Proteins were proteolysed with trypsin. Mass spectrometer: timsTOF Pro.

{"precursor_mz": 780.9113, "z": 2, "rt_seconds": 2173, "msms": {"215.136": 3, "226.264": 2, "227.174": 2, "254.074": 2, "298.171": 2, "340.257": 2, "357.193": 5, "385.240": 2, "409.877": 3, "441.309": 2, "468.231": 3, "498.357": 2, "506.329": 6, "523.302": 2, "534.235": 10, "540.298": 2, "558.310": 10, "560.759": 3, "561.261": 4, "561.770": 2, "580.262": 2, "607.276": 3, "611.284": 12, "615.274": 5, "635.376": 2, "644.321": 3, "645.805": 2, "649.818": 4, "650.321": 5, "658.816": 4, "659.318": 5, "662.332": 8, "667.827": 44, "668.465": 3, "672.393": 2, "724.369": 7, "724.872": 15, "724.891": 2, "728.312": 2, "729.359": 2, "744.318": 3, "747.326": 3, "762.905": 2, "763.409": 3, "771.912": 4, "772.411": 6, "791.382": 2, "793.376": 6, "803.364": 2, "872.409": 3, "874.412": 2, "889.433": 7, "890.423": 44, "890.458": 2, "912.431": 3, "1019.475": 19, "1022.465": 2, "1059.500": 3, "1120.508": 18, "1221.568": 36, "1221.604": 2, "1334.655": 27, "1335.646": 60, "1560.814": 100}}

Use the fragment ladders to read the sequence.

The precursor, m/z 780.9113 with charge state 2+, has neutral mass 1559.808 Da.

y ions, from the C-terminus, starting at water plus a proton (19.018):
y(n) 534.235: +515.217 = a gap of unknown composition
y(n) 662.332: +128.097 = K
y(n) 793.376: +131.044 = M
y(n) 890.423: +97.047 = P
y(n) 1019.475: +129.052 = E
y(n) 1120.508: +101.033 = T
y(n) 1221.568: +101.060 = T
y(n) 1334.655: +113.087 = L/I
MH+ minus the last y ion: 226.16 = possibly L/I + L/I

We read the b series from the N-terminus, starting from a proton (1.007):
b2 227.174: +226.167 = possibly L/I + L/I
b3 340.257: +113.083 = L/I
b4 441.309: +101.052 = T

Partial sequence: <gap 226.167>LTTEPMK<gap 515.217>. L = Leu or Ile.

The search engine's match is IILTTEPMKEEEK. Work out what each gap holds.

The gap of 226.167 is II, calculated 226.168.
The gap of 515.217 is EEEK, calculated 515.223.
The peptide's calculated mass is 1559.812 Da.

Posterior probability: 0.99
Labelled peaks: LT internal at 215.136 | b2+ at 227.174 | b3+ at 340.257 | PMK internal at 357.193 | b4+ at 441.309 | y4+ at 534.235 | y9++ at 560.759 | y9++ isotope at 561.261 | y10++ at 611.284 | PMKEE internal at 615.274 | y5-H2O+ at 644.321 | y11-H2O++ at 658.816 | y11-NH3++ at 659.318 | y5+ at 662.332 | y11++ at 667.827 | y12++ at 724.369 | PMKEEE internal at 744.318 | prec-H2O++ at 771.912 | prec-H2O++ isotope at 772.411 | y6+ at 793.376 | y7-H2O+ at 872.409 | y7+ at 890.423 | y8+ at 1019.475 | y9+ at 1120.508 | y10+ at 1221.568 | y11+ at 1334.655 | prec+ at 1560.814